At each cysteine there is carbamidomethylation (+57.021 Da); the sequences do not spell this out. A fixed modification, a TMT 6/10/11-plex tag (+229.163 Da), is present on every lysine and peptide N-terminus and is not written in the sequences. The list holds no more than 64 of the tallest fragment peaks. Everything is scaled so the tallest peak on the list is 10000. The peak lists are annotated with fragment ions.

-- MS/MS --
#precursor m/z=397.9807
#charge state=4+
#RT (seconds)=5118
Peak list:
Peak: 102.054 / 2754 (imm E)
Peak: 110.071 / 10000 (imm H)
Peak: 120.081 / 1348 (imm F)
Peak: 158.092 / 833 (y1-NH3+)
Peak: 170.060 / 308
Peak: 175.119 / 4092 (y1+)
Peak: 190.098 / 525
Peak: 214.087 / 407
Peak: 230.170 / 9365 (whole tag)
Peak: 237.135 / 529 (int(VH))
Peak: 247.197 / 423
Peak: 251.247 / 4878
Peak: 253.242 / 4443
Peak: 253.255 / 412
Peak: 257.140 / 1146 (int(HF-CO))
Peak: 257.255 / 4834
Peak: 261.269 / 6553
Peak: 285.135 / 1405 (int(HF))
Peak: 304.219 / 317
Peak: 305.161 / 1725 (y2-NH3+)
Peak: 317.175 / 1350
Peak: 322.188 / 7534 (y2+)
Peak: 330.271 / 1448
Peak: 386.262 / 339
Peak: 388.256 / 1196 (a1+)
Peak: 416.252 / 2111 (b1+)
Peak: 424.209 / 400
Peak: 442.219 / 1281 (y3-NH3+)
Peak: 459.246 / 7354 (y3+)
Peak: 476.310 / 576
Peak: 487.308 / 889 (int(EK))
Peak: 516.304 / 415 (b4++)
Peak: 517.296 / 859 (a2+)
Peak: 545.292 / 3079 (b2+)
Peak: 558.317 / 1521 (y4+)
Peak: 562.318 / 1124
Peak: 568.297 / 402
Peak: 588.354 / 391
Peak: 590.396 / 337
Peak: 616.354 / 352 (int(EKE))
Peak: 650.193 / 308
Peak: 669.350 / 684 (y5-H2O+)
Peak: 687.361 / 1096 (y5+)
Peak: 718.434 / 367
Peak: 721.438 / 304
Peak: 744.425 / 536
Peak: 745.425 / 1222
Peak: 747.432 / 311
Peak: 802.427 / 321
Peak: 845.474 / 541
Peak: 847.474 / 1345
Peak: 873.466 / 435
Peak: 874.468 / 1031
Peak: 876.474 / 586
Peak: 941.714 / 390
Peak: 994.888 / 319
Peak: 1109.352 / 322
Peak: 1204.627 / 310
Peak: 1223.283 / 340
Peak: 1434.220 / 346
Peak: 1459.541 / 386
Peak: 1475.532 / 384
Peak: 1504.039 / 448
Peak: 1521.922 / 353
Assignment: WEKEVHFR
ID confidence: firm, 99%
Theoretical neutral mass: 1587.8927 Da | Precursor error: +0.6 ppm | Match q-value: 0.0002 | Protein match: IF rod domain-containing protein (MGAL_10B045472, A0A8B6FYZ0) | Taxon: Mytilus galloprovincialis | Neutral mass: 1587.894 Da | Order taken from the database: none

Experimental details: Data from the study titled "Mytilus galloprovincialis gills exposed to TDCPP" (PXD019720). Species sampled: Mytilus galloprovincialis. Sample details: run type: fraction series; material: gills; mixed conditions: control, solvent control (acetone) and TDCPP 10 µg/L at 7 and 28 days; extract: high pH reversed-phase peptide fraction; fraction: fraction 6. Digestion protease: trypsin. Spectra from LTQ Orbitrap Elite.